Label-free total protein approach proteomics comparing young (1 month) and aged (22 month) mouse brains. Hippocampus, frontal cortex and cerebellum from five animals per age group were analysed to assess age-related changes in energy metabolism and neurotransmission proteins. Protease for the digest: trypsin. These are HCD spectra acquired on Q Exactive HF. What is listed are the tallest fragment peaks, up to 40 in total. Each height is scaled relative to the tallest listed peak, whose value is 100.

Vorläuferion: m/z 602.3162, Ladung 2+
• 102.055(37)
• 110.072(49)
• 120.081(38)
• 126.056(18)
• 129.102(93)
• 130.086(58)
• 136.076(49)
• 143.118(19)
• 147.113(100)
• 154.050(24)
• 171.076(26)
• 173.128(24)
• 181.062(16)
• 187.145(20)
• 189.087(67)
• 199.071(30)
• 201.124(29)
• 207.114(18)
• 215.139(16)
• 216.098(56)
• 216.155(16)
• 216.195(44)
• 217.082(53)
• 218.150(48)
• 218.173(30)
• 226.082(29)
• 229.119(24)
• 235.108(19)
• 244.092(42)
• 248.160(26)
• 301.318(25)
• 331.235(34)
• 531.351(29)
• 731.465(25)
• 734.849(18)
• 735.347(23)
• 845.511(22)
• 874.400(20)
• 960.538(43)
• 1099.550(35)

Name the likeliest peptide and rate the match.
1. NEDNSLSILAK (high)

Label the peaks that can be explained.
102.055 immonium E
129.102 y(1)-H2O
130.086 y(1)-NH3
147.113 y(1)
201.124 y(2)-NH3
216.098 a(2)
218.150 y(2)
226.082 b(2)-H2O
244.092 b(2)
331.235 y(3)
531.351 y(5)
731.465 y(7)
845.511 y(8)
960.538 y(9)

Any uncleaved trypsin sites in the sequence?
Zero.

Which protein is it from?
Cadherin-8 (Cdh8, P97291), residues 550 to 560.